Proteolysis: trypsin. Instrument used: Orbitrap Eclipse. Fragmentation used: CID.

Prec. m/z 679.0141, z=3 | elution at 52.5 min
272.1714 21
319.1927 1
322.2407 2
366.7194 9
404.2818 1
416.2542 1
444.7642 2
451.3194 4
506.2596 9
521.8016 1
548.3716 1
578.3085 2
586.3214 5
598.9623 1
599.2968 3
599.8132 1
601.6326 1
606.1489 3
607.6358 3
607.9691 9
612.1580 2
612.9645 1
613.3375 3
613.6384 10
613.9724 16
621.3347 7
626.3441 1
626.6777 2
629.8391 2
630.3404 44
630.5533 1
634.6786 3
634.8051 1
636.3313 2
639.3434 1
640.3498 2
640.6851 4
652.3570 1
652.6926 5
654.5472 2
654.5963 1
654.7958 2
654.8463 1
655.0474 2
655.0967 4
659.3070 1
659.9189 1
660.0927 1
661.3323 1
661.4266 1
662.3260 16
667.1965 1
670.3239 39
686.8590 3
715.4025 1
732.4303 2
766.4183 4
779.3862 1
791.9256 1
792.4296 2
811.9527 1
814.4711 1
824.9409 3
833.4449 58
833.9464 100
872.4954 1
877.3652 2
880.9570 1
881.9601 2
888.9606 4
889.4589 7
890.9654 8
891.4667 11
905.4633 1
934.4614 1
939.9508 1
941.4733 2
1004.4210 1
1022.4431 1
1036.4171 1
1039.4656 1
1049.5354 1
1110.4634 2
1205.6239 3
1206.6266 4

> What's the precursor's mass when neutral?
2034.020 Da, from (m/z − 1.00728) × 3.

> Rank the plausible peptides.
* (tmtpro)-VRGDVGPGESGGPLT(ph)PR: confident, 99%

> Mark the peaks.
- 272.1714: y2+
- 366.7194: b4++
- 404.2818: b1+
- 416.2542: b5++
- 444.7642: b6++
- 521.8016: b8++
- 586.3214: b9++
- 629.8391: b10++
- 686.8590: b12++
- 715.4025: b4-NH3+
- 732.4303: b4+
- 766.4183: y8-H3PO4+
- 791.9256: b14++
- 814.4711: b5-NH3+
- 833.4449: b15-H3PO4++
- 833.9464: b15-H3PO4++ isotope
- 1049.5354: y11-H3PO4+
- 1205.6239: y13-H3PO4+
- 1206.6266: y13-H3PO4+ isotope